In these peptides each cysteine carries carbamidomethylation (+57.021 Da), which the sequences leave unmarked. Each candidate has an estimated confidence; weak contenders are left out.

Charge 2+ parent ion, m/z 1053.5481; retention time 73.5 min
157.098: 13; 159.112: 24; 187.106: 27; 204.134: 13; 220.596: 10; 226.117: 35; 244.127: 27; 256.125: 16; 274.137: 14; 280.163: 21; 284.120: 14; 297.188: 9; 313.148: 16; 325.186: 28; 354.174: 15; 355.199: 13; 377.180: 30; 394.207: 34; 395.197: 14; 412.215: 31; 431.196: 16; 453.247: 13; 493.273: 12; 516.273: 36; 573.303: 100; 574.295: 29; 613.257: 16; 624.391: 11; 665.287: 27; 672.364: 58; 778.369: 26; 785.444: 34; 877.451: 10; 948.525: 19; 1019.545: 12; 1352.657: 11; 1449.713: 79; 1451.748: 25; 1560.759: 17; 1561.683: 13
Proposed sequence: GVSVSVQPGEFAYIVGPSGAGK (confidence 0.90)
Intensity explained: 62%
Bond coverage: 11 of 21
Neutral mass: 2105.082 Da
Peaks accounted for:
573.30,y7
1449.71,y15
672.36,y8
516.27,y6
226.12,b3-H2O
785.44,y9
412.22,b5-H2O
325.19,b4-H2O
187.11,y2-NH3
244.13,b3
665.29,int. PGEFAY
948.53,y10
1560.76,y16-NH3
313.15,int. PSGA
274.14,int. SVS
157.10,b2
204.13,y2
1019.55,y11
1352.66,y14

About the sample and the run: Species of origin: Streptococcus pneumoniae TIGR4. Recorded for this sample: strain: TIGR4; material: purified 70S ribosome; extract: in-gel trypsin digest, three gel slices. Protease for the digest: trypsin. Note that the instrument was Q Exactive HF.